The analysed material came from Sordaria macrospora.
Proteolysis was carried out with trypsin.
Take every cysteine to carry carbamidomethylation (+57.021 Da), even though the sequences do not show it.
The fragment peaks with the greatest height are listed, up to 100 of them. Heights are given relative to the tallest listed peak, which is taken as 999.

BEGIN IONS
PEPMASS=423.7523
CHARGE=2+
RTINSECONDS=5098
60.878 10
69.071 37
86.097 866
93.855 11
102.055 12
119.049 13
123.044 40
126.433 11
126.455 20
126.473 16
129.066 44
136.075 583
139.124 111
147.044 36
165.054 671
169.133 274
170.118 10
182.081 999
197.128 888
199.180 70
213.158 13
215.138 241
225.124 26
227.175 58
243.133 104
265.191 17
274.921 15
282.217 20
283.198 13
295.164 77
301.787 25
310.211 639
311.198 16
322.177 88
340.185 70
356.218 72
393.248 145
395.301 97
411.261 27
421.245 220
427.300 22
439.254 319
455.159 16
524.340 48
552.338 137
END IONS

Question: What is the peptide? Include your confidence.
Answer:
#1 EIPVLIY [highly likely]

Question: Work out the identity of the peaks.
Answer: 182.08 (y1), 295.16 (y2), 243.13 (b2), 340.19 (b3), 439.25 (b4), 552.34 (b5), 225.12 (b2-H2O), 322.18 (b3-H2O), 421.25 (b4-H2O), 102.06 (a1), 215.14 (a2), 411.26 (a4), 524.34 (a5), 169.13 (PV-CO internal), 197.13 (PV internal), 199.18 (LI-CO internal), 213.16 (VL internal), 227.18 (LI internal), 310.21 (IPV internal), 86.10 (L/I immonium), 136.08 (Y immonium)